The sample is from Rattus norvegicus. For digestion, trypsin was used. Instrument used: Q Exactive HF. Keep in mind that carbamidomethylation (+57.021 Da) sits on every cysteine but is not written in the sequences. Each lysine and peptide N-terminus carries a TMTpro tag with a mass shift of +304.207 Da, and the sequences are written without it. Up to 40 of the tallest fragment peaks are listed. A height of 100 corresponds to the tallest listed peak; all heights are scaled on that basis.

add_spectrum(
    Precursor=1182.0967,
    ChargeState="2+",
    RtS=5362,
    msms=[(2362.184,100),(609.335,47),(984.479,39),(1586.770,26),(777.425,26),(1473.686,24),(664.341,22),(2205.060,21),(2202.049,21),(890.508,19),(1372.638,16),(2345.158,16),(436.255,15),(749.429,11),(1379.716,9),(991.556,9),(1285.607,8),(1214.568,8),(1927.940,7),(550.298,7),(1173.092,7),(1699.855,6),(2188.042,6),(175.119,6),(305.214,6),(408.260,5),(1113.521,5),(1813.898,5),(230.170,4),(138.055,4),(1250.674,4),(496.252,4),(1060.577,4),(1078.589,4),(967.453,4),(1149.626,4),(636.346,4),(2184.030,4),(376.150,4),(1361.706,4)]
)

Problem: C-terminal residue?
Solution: The residue is arginine (R).

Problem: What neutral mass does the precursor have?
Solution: That works out to 2362.179 Da: (m/z − 1.00728) × 2.

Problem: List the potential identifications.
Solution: MNNILTSATEPYDLSFSR - 99%

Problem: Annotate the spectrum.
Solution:
175.119: y1
305.214: intact tag
376.150: int(PYD)
408.260: a1
436.255: b1
496.252: y4
550.298: b2
609.335: y5
636.346: a3
664.341: b3
749.429: a4
777.425: b4
890.508: b5
967.453: y8-NH3
984.479: y8
991.556: b6
1060.577: b7-H2O
1078.589: b7
1113.521: y9
1149.626: b8
1173.092: parent-H2O²⁺
1214.568: y10
1250.674: b9
1285.607: y11
1361.706: b10-H2O
1372.638: y12
1379.716: b10
1473.686: y13
1586.770: y14
1699.855: y15
1813.898: y16
1927.940: y17

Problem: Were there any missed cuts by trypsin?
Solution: Missed cleavages: none.

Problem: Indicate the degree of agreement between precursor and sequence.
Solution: Referenced to the computed m/z of 1182.0973, the error is -0.5 ppm.

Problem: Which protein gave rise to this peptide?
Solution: Shisa family member 6 (Shisa6, A0A8I6AEE6), residues 324 to 341 (other genes whose proteins hold it: 1).

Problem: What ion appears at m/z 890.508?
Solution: Assignment for m/z 890.508: b5, i.e. the first 5 residues (MNNIL), charge 1+.